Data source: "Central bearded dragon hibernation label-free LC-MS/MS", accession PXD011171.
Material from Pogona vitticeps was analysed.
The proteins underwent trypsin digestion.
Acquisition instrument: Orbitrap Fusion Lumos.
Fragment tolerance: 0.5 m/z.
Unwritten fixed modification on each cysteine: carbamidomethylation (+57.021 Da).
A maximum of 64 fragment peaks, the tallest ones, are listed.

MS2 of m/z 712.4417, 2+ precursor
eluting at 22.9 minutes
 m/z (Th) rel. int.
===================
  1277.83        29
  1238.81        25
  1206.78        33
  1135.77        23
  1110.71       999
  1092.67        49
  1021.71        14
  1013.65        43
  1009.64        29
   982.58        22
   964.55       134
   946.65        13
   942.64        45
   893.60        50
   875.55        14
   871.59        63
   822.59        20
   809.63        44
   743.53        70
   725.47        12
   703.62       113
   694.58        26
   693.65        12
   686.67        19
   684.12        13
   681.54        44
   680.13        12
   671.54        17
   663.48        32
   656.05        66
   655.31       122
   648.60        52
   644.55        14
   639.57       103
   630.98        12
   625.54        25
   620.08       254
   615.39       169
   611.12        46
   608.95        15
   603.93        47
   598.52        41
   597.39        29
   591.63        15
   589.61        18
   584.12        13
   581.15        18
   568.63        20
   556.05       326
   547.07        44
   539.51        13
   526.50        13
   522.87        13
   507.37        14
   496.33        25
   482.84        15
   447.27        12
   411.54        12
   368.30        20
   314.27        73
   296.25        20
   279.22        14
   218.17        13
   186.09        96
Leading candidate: GKKPAAKKPASAAAK
Probability correct: 99%
Next best: none in contention
Elemental formula: C63H114N20O17 | Calculated mass: 1422.8671 Da | Cleavages seen: 11 of 14 | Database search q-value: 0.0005 | Neutral mass: 1422.869 Da
Assignments: 1110.71 is y(12); 556.05 is y(12)(2+); 620.08 is y(13)(2+); 615.39 is y(7); 703.62 is precursor-H2O(2+); 639.57 is b(14)(2+); 186.09 is b(2); 314.27 is b(3); 743.53 is y(8); 871.59 is y(9); 1092.67 is y(12)-H2O; 603.93 is b(13)(2+); 942.64 is y(10); 809.63 is b(8); 681.54 is b(7); 1013.65 is y(11); 598.52 is y(7)-NH3; 1206.78 is b(13); 663.48 is b(7)-H2O; 597.39 is y(7)-H2O; 1277.83 is b(14); 1238.81 is y(13); 1135.77 is b(12); 218.17 is y(2); 447.27 is y(5)